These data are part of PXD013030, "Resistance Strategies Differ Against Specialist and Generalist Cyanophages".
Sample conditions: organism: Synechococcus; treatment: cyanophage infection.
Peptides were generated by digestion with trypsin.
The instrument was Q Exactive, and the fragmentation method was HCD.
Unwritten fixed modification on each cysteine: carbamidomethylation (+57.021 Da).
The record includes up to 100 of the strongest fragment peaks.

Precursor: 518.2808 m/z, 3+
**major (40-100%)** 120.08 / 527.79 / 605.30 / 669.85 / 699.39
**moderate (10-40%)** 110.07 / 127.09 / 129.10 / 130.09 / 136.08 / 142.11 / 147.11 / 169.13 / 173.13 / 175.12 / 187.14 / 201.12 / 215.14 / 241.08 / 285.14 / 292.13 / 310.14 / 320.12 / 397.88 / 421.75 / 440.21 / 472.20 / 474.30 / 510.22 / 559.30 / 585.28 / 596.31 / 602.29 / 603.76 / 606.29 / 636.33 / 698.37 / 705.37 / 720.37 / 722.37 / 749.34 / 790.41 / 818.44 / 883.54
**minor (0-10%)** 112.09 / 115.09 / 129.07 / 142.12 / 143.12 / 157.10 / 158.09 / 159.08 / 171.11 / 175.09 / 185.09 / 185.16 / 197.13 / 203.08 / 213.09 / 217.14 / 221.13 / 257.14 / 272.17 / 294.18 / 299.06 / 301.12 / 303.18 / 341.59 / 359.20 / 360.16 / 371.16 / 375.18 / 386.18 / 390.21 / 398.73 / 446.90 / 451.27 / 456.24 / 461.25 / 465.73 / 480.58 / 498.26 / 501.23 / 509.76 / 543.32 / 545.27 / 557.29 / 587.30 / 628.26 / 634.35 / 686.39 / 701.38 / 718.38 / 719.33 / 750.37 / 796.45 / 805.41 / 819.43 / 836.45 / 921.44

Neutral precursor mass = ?
Evaluating 3 × (m/z − 1.00728) gives 1551.821 Da.

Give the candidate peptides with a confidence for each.
ITFHPDRPDVLSR
P(correct): 99%
Could also be: none in contention

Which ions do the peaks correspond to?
[(175.12, "y_1+"), (474.30, "y_4+"), (686.39, "y_6+"), (421.75, "y_7++"), (527.79, "y_9++"), (397.88, "y_10+++"), (669.85, "y_11++"), (446.90, "y_11+++"), (720.37, "y_12++"), (480.58, "y_12+++"), (215.14, "b_2+"), (596.31, "b_5+"), (158.09, "y_1-NH3+"), (197.13, "b_2-H2O+"), (187.14, "a_2+"), (386.18, "internal TFH"), (110.07, "imm(H)"), (112.09, "imm(R-NH3)"), (120.08, "imm(F)")]